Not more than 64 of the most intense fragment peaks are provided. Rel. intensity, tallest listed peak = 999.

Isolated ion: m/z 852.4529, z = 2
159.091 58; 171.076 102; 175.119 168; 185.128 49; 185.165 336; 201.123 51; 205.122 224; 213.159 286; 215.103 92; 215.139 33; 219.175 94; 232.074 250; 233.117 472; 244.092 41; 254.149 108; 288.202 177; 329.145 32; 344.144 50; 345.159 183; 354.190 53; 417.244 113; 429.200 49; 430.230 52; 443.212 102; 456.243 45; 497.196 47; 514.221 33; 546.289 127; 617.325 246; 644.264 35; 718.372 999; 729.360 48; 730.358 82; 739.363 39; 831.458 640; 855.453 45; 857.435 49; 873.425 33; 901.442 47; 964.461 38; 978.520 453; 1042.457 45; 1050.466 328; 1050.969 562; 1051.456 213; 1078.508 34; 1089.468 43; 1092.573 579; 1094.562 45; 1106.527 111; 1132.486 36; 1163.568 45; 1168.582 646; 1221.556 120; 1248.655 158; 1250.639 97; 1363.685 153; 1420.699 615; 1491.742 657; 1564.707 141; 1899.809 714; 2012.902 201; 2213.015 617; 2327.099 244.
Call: VLAGDK(+27.99)NFITAEELR (90%)
Theoretical neutral mass: 1702.8890 Da
Share of listed intensity explained: 48%
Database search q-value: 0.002
Precursor neutral mass: 1702.891 Da
Residues whose order the peaks leave open: V1-L2
Peak labels:
y1 175.12
LA internal 185.13
a2 185.17
b2 213.16
IT internal 215.14
AGD internal 244.09
y2 288.20
GDK(+27.99) internal 329.15
y3 417.24
AEEL internal 443.21
b5 456.24
y4 546.29
y5 617.33
y6 718.37
y7 831.46
y8 978.52
y9 1092.57
y10 1248.66
y11 1363.69
y12 1420.70
y13 1491.74

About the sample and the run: The sample comes from Homo sapiens. The sample: material: kidney glomeruli (laser-microdissected, FFPE biopsy); clinical group: primary focal segmental glomerulosclerosis. Digestion was done with trypsin. The instrument in this experiment was Q Exactive.